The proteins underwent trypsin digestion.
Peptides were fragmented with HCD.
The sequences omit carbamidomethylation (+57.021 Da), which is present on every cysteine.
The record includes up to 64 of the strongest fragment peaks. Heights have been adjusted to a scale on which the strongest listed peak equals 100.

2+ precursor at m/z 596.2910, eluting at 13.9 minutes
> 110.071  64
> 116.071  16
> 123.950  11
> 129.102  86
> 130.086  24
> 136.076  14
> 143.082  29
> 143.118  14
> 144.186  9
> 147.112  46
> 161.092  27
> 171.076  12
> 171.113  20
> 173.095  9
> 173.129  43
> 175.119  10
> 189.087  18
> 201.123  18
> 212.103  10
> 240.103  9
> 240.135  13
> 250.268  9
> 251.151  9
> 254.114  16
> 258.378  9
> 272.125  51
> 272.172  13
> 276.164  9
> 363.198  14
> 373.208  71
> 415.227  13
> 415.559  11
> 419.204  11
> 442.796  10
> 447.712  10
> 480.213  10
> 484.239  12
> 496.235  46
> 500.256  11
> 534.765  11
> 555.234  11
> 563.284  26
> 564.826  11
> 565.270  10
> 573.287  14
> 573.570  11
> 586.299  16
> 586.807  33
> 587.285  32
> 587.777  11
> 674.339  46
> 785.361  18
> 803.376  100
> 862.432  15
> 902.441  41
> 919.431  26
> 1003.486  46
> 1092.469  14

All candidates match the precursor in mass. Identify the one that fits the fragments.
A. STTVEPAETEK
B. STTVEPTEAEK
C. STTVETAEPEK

C. Compare the matched b and y ions: 6 for A, 6 for B and 8 for C.

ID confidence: almost certain
Labelled peaks:
y1-H2O 129.102
y1-NH3 130.086
y1 147.112
a2 161.092
b2-H2O 171.076
int(TV-CO) 173.129
b2 189.087
int(TV) 201.123
b3-H2O 272.125
y3 373.208
y4-H2O 484.239
y5 573.287
parent-H2O++ 587.285
parent-NH3++ 587.777
y6 674.339
y7-H2O 785.361
y7 803.376
y8 902.441
y9 1003.486